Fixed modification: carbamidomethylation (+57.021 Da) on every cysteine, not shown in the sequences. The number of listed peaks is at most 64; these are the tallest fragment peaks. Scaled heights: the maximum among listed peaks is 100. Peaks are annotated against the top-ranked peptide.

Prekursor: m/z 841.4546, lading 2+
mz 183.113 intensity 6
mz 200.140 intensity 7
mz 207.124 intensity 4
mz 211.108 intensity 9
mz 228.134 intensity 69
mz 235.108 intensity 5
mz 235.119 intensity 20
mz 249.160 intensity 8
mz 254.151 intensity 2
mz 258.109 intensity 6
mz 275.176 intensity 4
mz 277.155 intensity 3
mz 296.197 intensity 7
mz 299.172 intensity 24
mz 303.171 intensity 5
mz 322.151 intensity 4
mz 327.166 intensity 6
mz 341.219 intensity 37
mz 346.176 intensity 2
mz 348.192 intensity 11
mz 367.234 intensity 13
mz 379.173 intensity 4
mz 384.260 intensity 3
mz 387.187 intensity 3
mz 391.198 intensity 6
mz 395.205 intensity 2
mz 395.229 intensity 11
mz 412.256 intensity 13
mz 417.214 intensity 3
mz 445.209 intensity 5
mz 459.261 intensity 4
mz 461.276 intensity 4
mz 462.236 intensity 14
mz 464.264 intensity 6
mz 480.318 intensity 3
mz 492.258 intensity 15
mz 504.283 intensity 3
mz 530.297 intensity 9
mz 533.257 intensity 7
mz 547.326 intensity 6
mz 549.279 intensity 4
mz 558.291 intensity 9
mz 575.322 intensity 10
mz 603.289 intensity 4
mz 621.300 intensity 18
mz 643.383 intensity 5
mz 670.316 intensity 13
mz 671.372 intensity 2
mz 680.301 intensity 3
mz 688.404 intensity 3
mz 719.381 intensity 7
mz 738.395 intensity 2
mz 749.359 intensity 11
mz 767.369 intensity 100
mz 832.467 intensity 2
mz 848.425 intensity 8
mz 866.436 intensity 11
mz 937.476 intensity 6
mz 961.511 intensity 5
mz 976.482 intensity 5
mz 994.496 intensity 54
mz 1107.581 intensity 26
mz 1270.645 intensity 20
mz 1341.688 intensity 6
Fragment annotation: 767.369 y7, 228.134 b2, 994.496 y10, 341.219 b3, 1107.581 y11, 299.172 internal NLA, 1270.645 y12, 235.119 internal PH, 621.300 internal PHSGIE, 492.258 internal PHSGI, 462.236 internal NLAY, 412.256 b4, 670.316 y6, 749.359 y7-H2O, 348.192 internal LAY, 866.436 y8, 395.229 b4-NH3, 575.322 b5, 558.291 b5-NH3, 211.108 b2-NH3, 848.425 y8-H2O, 249.160 internal YI-CO, 200.140 a2, 533.257 y5, 937.476 y9, 1341.688 y13, 547.326 a5, 258.109 y2-H2O, 976.482 y10-H2O, 235.108 internal AY, 207.124 internal PH-CO, 379.173 internal PHSG, 322.151 internal PHS, 461.276 internal LAYI, 384.260 a4, 277.155 internal YI, 688.404 b6, 387.187 internal SGIE, 395.205 internal HSGI, 671.372 b6-NH3
Peptide call: LNLAYIGAVPHSGIEQ
Probability correct: 90%
Calculated monoisotopic mass: 1680.8835 Da | Intensity explained: 83% | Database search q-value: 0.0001 | Protein match: Alpha-L-iduronidase (Idua, P48441) | Taxon: Mus musculus | Measured neutral mass: 1680.895 Da | Order taken from the database: L1-N2, S12-Q16

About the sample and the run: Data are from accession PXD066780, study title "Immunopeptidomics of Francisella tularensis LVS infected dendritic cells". The spectra come from peptides that were not subjected to protease digestion. The spectra were recorded on Q Exactive.